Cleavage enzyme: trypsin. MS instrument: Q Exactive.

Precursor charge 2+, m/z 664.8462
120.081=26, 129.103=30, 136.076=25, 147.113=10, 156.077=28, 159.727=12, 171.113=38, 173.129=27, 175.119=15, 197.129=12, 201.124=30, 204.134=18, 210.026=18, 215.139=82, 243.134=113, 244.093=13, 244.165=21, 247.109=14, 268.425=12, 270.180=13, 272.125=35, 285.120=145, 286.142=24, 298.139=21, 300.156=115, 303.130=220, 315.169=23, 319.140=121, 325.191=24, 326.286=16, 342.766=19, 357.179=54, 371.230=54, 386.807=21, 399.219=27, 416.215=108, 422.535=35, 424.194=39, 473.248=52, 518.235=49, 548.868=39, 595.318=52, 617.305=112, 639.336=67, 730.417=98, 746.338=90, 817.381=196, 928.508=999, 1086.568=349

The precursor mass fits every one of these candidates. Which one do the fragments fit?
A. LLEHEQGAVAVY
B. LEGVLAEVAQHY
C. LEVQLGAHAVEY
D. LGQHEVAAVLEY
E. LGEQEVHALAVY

Best fit: B
For the b and y ions, the match counts are 0 for A, 9 for B, 3 for C, 1 for D and 2 for E.

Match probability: 0.99
Fragment assignments: y2 (319.140), y4 (518.235), y5 (617.305), y6 (746.338), y7 (817.381), y10 (1086.568), b2 (243.134), b3 (300.156), b4 (399.219), a2 (215.139), a4 (371.230), internal GVL (270.180), internal EGV (286.142), imm. Y (136.076)